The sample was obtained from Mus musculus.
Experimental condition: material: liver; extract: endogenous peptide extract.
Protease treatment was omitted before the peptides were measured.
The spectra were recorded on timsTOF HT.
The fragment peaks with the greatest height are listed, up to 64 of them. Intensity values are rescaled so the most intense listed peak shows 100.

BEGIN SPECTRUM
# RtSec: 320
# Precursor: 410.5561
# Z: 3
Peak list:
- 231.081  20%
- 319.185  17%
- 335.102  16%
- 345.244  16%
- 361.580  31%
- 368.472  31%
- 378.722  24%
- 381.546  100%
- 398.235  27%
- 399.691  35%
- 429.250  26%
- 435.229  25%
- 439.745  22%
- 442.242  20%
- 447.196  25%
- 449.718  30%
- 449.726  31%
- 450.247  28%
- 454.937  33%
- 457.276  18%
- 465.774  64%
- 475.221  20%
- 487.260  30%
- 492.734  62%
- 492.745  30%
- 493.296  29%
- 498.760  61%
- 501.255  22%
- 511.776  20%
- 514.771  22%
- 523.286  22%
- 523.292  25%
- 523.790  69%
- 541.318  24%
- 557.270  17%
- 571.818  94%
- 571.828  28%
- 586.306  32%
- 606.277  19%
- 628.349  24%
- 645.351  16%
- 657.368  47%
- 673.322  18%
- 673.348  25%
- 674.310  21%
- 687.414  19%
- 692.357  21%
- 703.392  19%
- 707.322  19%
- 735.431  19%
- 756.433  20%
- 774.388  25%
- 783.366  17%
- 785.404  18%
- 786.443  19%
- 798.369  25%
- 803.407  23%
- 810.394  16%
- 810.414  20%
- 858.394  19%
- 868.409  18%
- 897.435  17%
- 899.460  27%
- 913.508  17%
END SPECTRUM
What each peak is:
381.546 y11^3
450.247 y9^2
492.745 b10^2
498.760 y10-18^2
523.292 y5-18
541.318 y5
571.818 y11^2
628.349 y6
897.435 b9
Match: SKDLSASAHSKV
ID confidence: 95%
Precursor error: +4.3 ppm
Matched intensity: 22%
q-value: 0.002
Taxon: Mus musculus